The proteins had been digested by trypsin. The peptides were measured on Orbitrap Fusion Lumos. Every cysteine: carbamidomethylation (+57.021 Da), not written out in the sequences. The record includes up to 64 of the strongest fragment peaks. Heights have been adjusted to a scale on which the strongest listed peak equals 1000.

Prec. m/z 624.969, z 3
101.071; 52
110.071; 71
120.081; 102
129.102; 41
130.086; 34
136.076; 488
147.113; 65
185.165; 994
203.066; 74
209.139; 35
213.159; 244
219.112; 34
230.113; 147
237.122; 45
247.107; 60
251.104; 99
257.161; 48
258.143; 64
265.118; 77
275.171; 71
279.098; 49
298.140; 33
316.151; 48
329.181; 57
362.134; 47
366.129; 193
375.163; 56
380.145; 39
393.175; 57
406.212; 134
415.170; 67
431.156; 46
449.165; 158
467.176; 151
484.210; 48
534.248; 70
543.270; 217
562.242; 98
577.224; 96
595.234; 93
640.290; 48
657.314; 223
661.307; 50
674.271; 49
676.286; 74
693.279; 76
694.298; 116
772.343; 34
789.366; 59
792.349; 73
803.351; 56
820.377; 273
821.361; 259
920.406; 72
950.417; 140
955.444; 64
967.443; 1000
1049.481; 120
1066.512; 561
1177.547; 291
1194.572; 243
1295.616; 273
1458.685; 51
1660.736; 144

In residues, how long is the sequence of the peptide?
Residue count: 15.

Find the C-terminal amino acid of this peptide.
It is lysine (K).

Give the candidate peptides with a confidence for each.
VLSDYTQVFYNHMQK
Reliability: 99%

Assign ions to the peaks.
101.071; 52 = immonium Q
110.071; 71 = immonium H
120.081; 102 = immonium F
129.102; 41 = y1-18
130.086; 34 = y1-17
136.076; 488 = immonium Y
147.113; 65 = y1
185.165; 994 = a2
203.066; 74 = SD internal
209.139; 35 = ?
213.159; 244 = b2
219.112; 34 = ?
230.113; 147 = TQ internal
237.122; 45 = YT-28 internal
247.107; 60 = YT-18 internal
251.104; 99 = DY-28 internal
257.161; 48 = y2-18
258.143; 64 = y2-17
265.118; 77 = YT internal
275.171; 71 = y2
279.098; 49 = DY internal
298.140; 33 = LSD-18 internal
316.151; 48 = LSD internal
329.181; 57 = TQV internal
362.134; 47 = DYT-18 internal
366.129; 193 = SDY internal
375.163; 56 = ?
380.145; 39 = DYT internal
393.175; 57 = YTQ internal
406.212; 134 = y3
415.170; 67 = YNH internal
431.156; 46 = ?
449.165; 158 = ?
467.176; 151 = SDYT internal
484.210; 48 = ?
534.248; 70 = ?
543.270; 217 = y4
562.242; 98 = FYNH internal
577.224; 96 = ?
595.234; 93 = ?
640.290; 48 = y5-17
657.314; 223 = y5
661.307; 50 = ?
674.271; 49 = ?
676.286; 74 = ?
693.279; 76 = ?
694.298; 116 = ?
772.343; 34 = ?
789.366; 59 = ?
792.349; 73 = ?
803.351; 56 = y6-17
820.377; 273 = y6
821.361; 259 = ?
920.406; 72 = ?
950.417; 140 = y7-17
955.444; 64 = ?
967.443; 1000 = y7
1049.481; 120 = y8-17
1066.512; 561 = y8
1177.547; 291 = y9-17
1194.572; 243 = y9
1295.616; 273 = y10
1458.685; 51 = y11
1660.736; 144 = y13

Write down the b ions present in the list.
b2.

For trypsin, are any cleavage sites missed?
Zero.